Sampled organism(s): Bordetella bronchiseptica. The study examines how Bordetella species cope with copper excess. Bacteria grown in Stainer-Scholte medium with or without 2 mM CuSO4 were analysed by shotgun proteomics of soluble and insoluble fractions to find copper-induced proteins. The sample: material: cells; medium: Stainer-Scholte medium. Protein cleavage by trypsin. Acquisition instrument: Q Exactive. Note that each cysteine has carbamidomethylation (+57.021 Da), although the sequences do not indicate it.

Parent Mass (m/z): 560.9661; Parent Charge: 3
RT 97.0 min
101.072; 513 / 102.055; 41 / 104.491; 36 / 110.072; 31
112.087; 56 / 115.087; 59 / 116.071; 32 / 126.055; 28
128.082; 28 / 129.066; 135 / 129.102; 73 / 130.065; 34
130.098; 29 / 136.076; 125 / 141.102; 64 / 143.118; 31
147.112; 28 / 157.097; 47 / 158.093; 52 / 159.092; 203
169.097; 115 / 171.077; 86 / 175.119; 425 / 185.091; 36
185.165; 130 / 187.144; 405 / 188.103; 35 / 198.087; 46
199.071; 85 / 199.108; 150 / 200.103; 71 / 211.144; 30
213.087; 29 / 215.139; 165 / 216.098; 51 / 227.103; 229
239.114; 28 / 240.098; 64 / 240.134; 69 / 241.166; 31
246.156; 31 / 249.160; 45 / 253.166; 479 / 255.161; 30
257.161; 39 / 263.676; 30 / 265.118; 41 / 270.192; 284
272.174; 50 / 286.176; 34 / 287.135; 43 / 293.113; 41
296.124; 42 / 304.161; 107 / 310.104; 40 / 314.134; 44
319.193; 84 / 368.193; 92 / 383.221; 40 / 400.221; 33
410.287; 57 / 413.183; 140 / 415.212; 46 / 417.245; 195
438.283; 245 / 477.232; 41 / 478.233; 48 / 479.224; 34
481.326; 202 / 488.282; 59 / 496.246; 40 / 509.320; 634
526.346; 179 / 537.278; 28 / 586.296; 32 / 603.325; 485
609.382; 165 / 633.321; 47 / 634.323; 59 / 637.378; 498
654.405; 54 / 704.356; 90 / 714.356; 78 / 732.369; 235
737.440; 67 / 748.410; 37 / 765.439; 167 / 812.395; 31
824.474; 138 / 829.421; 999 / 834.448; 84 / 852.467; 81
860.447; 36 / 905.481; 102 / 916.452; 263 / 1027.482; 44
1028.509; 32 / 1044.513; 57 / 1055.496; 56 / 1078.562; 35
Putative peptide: LRPAAQQSPEWIER
How sure: 0.99
Alternatives: none
Modified residues: none | Species: Bordetella bronchiseptica | Stretches of unproven order: L1-R2, P3-A4
Peak assignments: imm. Q 101.072 | imm. E 102.055 | imm. R-NH3 112.087 | int PA-CO 141.102 | int SP-CO 157.097 | y1-NH3 158.093 | imm. W 159.092 | int PA 169.097 | y1 175.119 | int SP 185.091 | int QS-CO 188.103 | int QS-H2O 198.087 | int PE-CO 199.108 | int AQ 200.103 | int QS 216.098 | int PE 227.103 | int PAA 240.134 | b5-H2O^2 246.156 | b2-NH3 253.166 | b5^2 255.161 | b2 270.192 | y2-NH3 287.135 | int SPE-H2O 296.124 | y2 304.161 | int SPE 314.134 | b6^2 319.193 | int PAAQ 368.193 | b7^2 383.221 | y3-NH3 400.221 | a4 410.287 | int PEW 413.183 | y6^2 415.212 | y3 417.245 | b4 438.283 | a5 481.326 | b5 509.320 | y4-NH3 586.296 | y4 603.325 | a6 609.382 | b6 637.378 | y5-H2O 714.356 | y5 732.369 | a7 737.440 | b7-NH3 748.410 | b7 765.439 | y6-NH3 812.395 | a8 824.474 | y6 829.421 | b8 852.467 | y7 916.452 | y8-NH3 1027.482 | y8 1044.513 | b10 1078.562